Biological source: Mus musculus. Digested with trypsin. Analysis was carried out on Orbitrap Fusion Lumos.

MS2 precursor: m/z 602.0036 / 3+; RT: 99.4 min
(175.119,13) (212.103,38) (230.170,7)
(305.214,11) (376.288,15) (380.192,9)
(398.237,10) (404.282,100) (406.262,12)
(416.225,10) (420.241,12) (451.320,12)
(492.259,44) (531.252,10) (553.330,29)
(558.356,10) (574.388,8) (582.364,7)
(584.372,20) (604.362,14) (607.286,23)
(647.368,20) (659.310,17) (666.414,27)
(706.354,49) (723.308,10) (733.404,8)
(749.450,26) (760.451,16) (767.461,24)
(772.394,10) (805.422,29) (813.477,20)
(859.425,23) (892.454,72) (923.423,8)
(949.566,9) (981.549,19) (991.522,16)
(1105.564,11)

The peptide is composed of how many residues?
Number of residues: 14.

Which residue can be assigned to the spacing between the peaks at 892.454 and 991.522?
The gap amounts to 99.068; the matching residue is valine (V) at residue mass 99.068.

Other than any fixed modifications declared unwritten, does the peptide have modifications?
Yes. To report: a TMTpro tag on the N-terminus.

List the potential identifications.
(+304.21)-VPTPNVSVVDLTCR (prob. 99%)

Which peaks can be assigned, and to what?
175.119  y1+
492.259  y4+
607.286  y5+
706.354  y6+
805.422  y7+
892.454  y8+
991.522  y9+
1105.564  y10+
404.282  b1+
813.477  b5+
584.372  b3-H2O+
376.288  a1+
574.388  a3+
212.103  internal-PN
305.214  cleaved tag

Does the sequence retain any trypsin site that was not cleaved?
None were missed.

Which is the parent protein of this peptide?
Glyceraldehyde-3-phosphate dehydrogenase, testis-specific (Gapdhs, Q64467), residues 339 to 352; the same sequence is also encoded elsewhere (other genes: 3).